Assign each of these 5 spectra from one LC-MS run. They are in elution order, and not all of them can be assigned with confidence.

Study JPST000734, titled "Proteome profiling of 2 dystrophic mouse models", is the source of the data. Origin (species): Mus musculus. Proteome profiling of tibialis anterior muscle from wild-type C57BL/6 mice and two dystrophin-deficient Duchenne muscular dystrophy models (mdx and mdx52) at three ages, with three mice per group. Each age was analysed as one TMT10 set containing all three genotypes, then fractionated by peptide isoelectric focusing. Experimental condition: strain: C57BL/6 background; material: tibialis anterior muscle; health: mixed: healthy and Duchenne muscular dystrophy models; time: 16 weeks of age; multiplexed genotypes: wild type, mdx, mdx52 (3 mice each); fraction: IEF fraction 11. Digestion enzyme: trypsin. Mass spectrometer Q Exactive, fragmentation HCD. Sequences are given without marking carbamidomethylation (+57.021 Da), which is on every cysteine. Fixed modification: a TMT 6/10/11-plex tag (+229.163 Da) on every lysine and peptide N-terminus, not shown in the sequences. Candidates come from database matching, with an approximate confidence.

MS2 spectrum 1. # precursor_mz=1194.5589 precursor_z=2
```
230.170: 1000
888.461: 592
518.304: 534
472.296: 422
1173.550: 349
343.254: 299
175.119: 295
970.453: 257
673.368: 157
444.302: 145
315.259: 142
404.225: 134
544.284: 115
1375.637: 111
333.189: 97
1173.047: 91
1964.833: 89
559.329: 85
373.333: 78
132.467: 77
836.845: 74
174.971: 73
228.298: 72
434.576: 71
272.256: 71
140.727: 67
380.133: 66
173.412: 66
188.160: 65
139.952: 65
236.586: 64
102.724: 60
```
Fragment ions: y1 175.119; cleaved tag 230.170; a1 315.259; y3 333.189; b1 343.254; y4 404.225; a2 444.302; b2 472.296; b3 559.329; b5 673.368; b7 888.461
ID: LESGGTNPTSSDSYSDRASAR as its M+1 isotope
Confidence in the match: highly likely
Matched intensity: 57% | Protein's organism: Mus musculus

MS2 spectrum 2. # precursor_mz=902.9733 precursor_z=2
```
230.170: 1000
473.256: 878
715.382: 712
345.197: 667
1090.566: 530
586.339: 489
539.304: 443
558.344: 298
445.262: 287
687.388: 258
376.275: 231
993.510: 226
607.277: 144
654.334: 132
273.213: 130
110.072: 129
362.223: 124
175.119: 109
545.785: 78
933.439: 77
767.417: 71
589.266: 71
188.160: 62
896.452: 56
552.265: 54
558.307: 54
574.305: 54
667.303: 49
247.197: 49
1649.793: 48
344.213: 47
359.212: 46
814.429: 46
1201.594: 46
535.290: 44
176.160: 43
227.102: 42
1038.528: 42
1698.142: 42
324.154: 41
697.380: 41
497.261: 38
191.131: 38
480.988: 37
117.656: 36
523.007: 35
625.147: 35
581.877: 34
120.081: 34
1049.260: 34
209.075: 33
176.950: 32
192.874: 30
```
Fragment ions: int EP 227.102; cleaved tag 230.170; int EPP 324.154; b1 345.197; y1 376.275; a2 445.262; b2 473.256; y6²⁺ 497.261; y2 539.304; y7²⁺ 545.785; int PPEID 552.265; a3 558.344; b3 586.339; y3 654.334; a4 687.388; b4 715.382; y4 767.417; y5 896.452; y6 993.510; b7 1038.528; y7 1090.566; y8-H2O 1201.594
ID: DQLEPPEIDM[Dioxidation]K
Confidence in the match: highly likely
Matched intensity: 79% | Protein's organism: Mus musculus

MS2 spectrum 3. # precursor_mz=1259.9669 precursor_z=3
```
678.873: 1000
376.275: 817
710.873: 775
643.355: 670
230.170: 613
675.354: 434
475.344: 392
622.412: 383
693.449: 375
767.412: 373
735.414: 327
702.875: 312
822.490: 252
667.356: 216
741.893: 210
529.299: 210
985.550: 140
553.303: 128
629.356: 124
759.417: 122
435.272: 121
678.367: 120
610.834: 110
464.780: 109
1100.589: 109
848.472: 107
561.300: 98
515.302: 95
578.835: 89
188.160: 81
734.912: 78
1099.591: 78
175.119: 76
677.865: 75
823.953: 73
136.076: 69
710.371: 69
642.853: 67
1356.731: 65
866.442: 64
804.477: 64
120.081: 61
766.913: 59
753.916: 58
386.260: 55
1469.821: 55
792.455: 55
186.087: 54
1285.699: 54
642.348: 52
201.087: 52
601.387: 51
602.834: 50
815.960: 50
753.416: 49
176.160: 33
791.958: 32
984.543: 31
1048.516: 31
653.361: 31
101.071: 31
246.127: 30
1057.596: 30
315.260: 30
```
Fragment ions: immonium Q 101.071; immonium F 120.081; immonium Y 136.076; int GQ 186.087; int EA 201.087; cleaved tag 230.170; y1 376.275; y2 475.344; b5²⁺ 561.300; b6²⁺ 610.834; y3 622.412; b7²⁺ 675.354; y4 693.449; b8²⁺ 710.873; b9²⁺ 767.412; y5-H2O 804.477; y5 822.490; b10²⁺ 823.953; y6 985.550; b5-CH4SO 1057.596; y7 1099.591; b7-CH4SO 1285.699; b9-CH4SO 1469.821
ID: M[Oxidation]KEEEVEALLAGQEDSN[Deamidated]GCINYEAFVK
Confidence in the match: more likely than not
Other contenders: M[Oxidation]KEEEVEALLAGQEDSNGCIN[Deamidated]YEAFVK [less likely]; M[Oxidation]KEEEVEALLAGQEDSNGCINYEAFVK as its M+1 isotope [less likely]; M[Oxidation]KEEEVEALLAGQ[Deamidated]EDSNGCINYEAFVK [less likely]
Protein's organism: Mus musculus

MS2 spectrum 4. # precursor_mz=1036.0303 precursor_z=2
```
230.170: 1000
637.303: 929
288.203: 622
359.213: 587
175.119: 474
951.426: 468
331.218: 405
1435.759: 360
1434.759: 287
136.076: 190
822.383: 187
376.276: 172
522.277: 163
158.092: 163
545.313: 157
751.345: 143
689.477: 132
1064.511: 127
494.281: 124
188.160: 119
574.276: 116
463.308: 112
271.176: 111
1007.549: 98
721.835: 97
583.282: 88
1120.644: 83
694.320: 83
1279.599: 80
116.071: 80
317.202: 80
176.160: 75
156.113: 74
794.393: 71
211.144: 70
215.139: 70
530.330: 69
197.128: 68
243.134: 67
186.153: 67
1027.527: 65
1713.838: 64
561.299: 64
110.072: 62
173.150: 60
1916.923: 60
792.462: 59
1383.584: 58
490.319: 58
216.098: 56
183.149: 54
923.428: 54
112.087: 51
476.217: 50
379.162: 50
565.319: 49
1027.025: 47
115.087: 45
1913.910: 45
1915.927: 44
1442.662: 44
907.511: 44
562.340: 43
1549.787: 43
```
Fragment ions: immonium R-NH3 112.087; immonium Y 136.076; y1-NH3 158.092; y1 175.119; int IT-H2O 197.128; int IT 215.139; int TN 216.098; cleaved tag 230.170; int EI 243.134; y2-NH3 271.176; y2 288.203; a1 331.218; b1 359.213; int TNY 379.162; a2 494.281; b2 522.277; y4 530.330; b3 637.303; b4 694.320; b5 751.345; y6 792.462; a6 794.393; b6 822.383; a7 923.428; b7 951.426; y8 1007.549; precursor-H2O²⁺ 1027.025; precursor-NH3²⁺ 1027.527; b8 1064.511; y9 1120.644; b10 1279.599; y13 1434.759; y13 iso1 1435.759; b11 1442.662; y14 1549.787
ID: EYDGGAEITNYVIELR
Confidence in the match: almost certain
Matched intensity: 77% | Protein's organism: Mus musculus

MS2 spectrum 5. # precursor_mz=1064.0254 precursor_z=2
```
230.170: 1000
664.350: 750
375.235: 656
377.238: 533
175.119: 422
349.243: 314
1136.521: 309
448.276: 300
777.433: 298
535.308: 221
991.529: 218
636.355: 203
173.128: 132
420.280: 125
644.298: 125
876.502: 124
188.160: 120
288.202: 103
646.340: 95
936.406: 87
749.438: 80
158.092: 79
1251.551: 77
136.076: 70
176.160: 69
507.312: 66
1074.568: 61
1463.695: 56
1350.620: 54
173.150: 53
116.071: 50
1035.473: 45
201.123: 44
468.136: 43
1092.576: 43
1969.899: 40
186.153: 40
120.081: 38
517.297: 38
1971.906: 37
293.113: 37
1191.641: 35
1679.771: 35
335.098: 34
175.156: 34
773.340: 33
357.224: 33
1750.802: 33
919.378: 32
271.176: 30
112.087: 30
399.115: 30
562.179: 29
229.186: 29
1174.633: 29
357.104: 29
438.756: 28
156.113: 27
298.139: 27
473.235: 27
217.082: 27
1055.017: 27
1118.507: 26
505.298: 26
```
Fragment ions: immonium R-NH3 112.087; immonium F 120.081; immonium Y 136.076; y1-NH3 158.092; int TV-CO 173.128; y1 175.119; int TV 201.123; int SE 217.082; cleaved tag 230.170; y2-NH3 271.176; y2 288.202; int YE 293.113; a1 349.243; int D[Dehydrated]GDS 357.104; y3-H2O 357.224; y3 375.235; b1 377.238; int ED[Dehydrated]GD 399.115; a2 420.280; b2 448.276; y4-NH3 473.235; a3 507.312; b3-H2O 517.297; b3 535.308; a4 636.355; y6 644.298; b4-H2O 646.340; b4 664.350; a5 749.438; y7 773.340; b5 777.433; b6 876.502; y8-NH3 919.378; y8 936.406; b7 991.529; y9 1035.473; precursor-H2O²⁺ 1055.017; b8-H2O 1074.568; b8 1092.576; y10-H2O 1118.507; y10 1136.521; b9 1191.641; y11 1251.551; y12 1350.620; y13 1463.695; y15 1679.771; y16 1750.802
ID: FASEIVDTVYED[Dehydrated]GDSIR
Confidence in the match: more likely than not
Other contenders: FASEIVDTVYEDGD[Dehydrated]SIR [less likely]
The fragments leave the site open.
Protein's organism: Mus musculus